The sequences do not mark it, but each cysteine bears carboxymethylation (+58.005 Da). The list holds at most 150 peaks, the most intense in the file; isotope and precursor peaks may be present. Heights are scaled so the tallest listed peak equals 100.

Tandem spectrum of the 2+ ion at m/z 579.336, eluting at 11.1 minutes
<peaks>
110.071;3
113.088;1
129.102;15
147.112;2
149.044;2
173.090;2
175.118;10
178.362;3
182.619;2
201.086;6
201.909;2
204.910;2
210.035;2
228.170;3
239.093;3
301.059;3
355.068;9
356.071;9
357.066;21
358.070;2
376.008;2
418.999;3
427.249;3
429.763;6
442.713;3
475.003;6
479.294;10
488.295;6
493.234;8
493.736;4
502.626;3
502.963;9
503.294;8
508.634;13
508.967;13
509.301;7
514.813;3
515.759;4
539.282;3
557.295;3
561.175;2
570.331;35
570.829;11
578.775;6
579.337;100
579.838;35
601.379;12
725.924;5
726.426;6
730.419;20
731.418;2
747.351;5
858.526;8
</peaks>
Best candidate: EAVKELGQKR
Reliability: firm
Explained intensity: 59% | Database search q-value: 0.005 | From protein: Tubulin polymerization-promoting protein family member 2 (TPPP2, P59282) | Species: Homo sapiens | Order taken from the database: G7-K9
Peak labels:
579.34	p++
579.84	p++ M+1
570.33	p-H2O++
730.42	y6
601.38	y5
570.83	p-H2O++ M+1
175.12	y1
479.29	y8++
858.53	y7
201.09	b2
429.76	y7++
488.30	y4
557.30	b5
539.28	b5-H2O
228.17	internal VK
514.81	y9++
731.42	y6 M+1
173.09	a2

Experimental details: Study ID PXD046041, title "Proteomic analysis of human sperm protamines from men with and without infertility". The sample originates from Homo sapiens. Sample conditions: material: sperm; extract: acid-extracted protamines, gel bands of protamine 1 and 2. Digested with trypsin. Acquisition instrument: Orbitrap Fusion Lumos.